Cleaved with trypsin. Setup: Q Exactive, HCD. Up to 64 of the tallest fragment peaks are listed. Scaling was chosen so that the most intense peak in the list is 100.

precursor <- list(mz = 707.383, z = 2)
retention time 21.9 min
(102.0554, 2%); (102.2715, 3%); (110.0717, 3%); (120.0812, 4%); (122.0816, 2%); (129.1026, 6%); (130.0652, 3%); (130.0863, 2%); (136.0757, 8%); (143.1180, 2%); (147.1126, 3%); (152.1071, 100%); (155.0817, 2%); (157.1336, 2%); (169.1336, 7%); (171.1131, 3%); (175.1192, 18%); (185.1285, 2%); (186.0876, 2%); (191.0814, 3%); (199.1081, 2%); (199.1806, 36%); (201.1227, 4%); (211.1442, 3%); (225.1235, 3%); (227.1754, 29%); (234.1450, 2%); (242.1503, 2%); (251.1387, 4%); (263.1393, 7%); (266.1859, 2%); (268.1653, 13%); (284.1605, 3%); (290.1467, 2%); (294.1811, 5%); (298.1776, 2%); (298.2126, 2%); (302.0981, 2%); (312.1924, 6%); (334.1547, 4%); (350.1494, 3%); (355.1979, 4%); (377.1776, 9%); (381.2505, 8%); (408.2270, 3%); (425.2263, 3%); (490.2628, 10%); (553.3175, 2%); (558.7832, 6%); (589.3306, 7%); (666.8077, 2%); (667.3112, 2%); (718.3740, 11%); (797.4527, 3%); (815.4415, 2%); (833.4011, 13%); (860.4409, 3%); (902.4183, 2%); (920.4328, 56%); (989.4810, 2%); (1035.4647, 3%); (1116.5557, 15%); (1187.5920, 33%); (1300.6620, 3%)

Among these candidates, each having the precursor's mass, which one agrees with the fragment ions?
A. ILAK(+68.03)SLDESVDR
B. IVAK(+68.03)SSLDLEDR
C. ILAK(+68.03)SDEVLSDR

C, i.e. ILAK(+68.03)SDEVLSDR.

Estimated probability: 90%
Marked peaks: 175.1192 y1 | 290.1467 y2 | 377.1776 y3 | 490.2628 y4 | 589.3306 y5 | 718.3740 y6 | 833.4011 y7 | 920.4328 y8 | 1116.5557 y9 | 558.7832 y9^2 | 1187.5920 y10 | 227.1754 b2 | 298.2126 b3 | 902.4183 y8-H2O | 199.1806 a2 | 157.1336 internal LA-CO | 185.1285 internal LA | 201.1227 internal LS | 268.1653 internal AK(+68.03) | 284.1605 internal K(+68.03)S | 355.1979 internal AK(+68.03)S | 381.2505 internal LAK(+68.03) | 102.0554 E immonium